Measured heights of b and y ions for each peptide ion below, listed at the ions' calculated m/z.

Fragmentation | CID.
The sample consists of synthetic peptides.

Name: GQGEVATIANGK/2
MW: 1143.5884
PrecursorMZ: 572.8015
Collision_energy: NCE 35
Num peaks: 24
186.087 165 b2+
204.134 111 y2+
243.109 73 b3+
302.177 10 y6++
318.177 204 y3+
372.151 190 b4+
387.229 37 y8++
389.214 489 y4+
451.751 50 y9++
471.220 473 b5+
480.261 102 y10++
502.298 296 y5+
542.257 274 b6+
544.291 57 y11++
603.346 490 y6+
643.305 109 b7+
674.383 999 y7+
756.389 254 b8+
773.452 683 y8+
827.426 138 b9+
902.494 144 y9+
941.469 155 b10+
959.516 818 y10+
998.490 76 b11+

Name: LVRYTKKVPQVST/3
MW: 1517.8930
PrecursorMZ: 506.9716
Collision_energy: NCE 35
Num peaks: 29
185.134 15 b3++
207.098 94 y2+
213.160 12 b2+
306.166 11 y3+
317.190 8 b5++
369.261 13 b3+
379.724 3 y7++
381.237 28 b6++
434.225 109 y4+
445.285 87 b7++
531.277 97 y5+
532.324 32 b4+
543.345 24 b9++
575.827 6 y10++
607.374 218 b10++
630.346 31 y6+
633.372 70 b5+
653.878 10 y11++
656.909 999 b11++
700.425 491 b12++
703.412 8 y12++
758.441 14 y7+
761.467 50 b6+
886.536 2 y8+
889.562 3 b7+
987.583 1 y9+
988.630 12 b8+
1085.683 1 b9+
1213.742 1 b10+

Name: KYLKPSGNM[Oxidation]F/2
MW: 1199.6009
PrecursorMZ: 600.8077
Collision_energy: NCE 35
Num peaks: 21
292.166 102 b2+
313.122 68 y2+
359.218 1 b6++
405.250 279 b3+
427.165 26 y3+
444.751 21 b8++
455.229 12 y8++
484.186 30 y4+
518.268 196 b9++
533.345 671 b4+
536.760 43 y9++
571.218 42 y5+
630.397 16 b5+
668.271 999 y6+
717.429 29 b6+
774.451 33 b7+
796.366 305 y7+
888.494 102 b8+
909.450 419 y8+
1035.529 7 b9+
1072.513 659 y9+

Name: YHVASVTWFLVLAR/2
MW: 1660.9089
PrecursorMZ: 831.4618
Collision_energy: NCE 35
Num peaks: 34
246.156 18 y2+
301.130 511 b2+
359.240 115 y3+
379.695 16 b7++
400.198 536 b3+
458.309 142 y4+
471.235 170 b4+
503.298 33 y8++
546.269 71 b9++
558.267 166 b5+
571.393 161 y5+
596.348 57 y10++
602.811 69 b10++
652.345 23 b11++
657.336 262 b6+
681.401 57 y12++
708.887 51 b12++
718.461 707 y6+
744.406 97 b13++
749.930 254 y13++
758.383 230 b7+
904.540 339 y7+
944.462 153 b8+
1005.588 692 y8+
1091.531 90 b9+
1104.656 310 y9+
1191.688 613 y10+
1204.615 178 b10+
1262.726 999 y11+
1303.683 162 b11+
1361.794 863 y12+
1416.767 76 b12+
1487.805 65 b13+
1498.853 2 y13+

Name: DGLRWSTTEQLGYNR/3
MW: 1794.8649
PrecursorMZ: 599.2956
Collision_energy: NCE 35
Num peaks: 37
173.056 4 b2+
175.119 43 y1+
255.127 14 y4++
286.140 15 b3+
289.162 52 y2+
311.669 60 y5++
358.180 14 b6++
375.698 78 y6++
408.704 21 b7++
440.220 44 y7++
442.241 45 b4+
452.225 196 y3+
459.227 105 b8++
490.743 46 y8++
509.247 999 y4+
523.749 225 b9++
541.267 102 y9++
587.778 629 b10++
622.331 303 y5+
628.320 50 b5+
644.320 715 b11++
672.831 249 b12++
677.823 35 y11++
715.352 61 b6+
750.389 223 y6+
754.362 69 b13++
755.873 68 y12++
811.384 68 b14++
812.416 42 y13++
816.400 58 b7+
879.432 28 y7+
917.448 63 b8+
980.480 26 y8+
1046.490 44 b9+
1081.527 2 y9+
1174.549 30 b10+
1287.633 1 b11+

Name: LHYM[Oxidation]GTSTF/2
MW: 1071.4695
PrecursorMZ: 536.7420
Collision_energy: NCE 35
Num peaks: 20
166.086 300 y1+
251.150 63 b2+
267.134 302 y2+
281.128 59 b4++
309.639 29 b5++
354.166 251 y3+
360.163 33 b6++
403.679 49 b7++
414.214 166 b3+
454.203 999 b8++
480.200 114 y8++
512.235 98 y5+
561.249 120 b4+
618.270 35 b5+
659.271 44 y6+
719.318 312 b6+
806.350 256 b7+
822.334 31 y7+
907.398 467 b8+
959.393 3 y8+

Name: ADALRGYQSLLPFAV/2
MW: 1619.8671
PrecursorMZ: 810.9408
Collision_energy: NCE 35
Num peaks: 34
258.108 1 b3+
336.192 6 y3+
371.193 1 b4+
374.193 1 b7++
433.245 481 y4+
438.222 1 b8++
481.738 1 b9++
527.294 12 b5+
538.280 7 b10++
546.329 117 y5+
584.315 2 b6+
594.822 17 b11++
625.848 2 y11++
643.349 24 b12++
659.413 9 y6+
682.390 6 y12++
716.883 73 b13++
746.445 19 y7+
747.378 23 b7+
752.401 284 b14++
775.422 2 y14++
874.503 12 y8+
875.437 50 b8+
962.469 14 b9+
1037.567 1 y9+
1075.553 161 b10+
1094.588 6 y10+
1188.637 999 b11+
1250.689 2 y11+
1285.690 1 b12+
1363.773 1 y12+
1432.758 4 b13+
1503.795 1 b14+
1549.837 1 y14+

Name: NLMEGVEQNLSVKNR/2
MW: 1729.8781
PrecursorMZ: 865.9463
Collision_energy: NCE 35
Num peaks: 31
289.162 51 y2+
359.175 999 b3+
417.257 229 y3+
488.217 45 b4+
516.325 115 y4+
544.296 31 y9++
545.239 34 b5+
593.831 24 y10++
603.357 342 y5+
622.341 164 y11++
644.307 60 b6+
686.863 189 y12++
716.441 118 y6+
752.383 501 y13++
773.350 385 b7+
808.925 198 y14++
830.484 309 y7+
901.408 37 b8+
958.543 349 y8+
1015.451 26 b9+
1087.585 591 y9+
1128.535 136 b10+
1186.654 90 y10+
1215.567 26 b11+
1243.675 393 y11+
1314.636 44 b12+
1372.718 663 y12+
1442.731 38 b13+
1503.758 81 y13+
1556.774 93 b14+
1616.842 1 y14+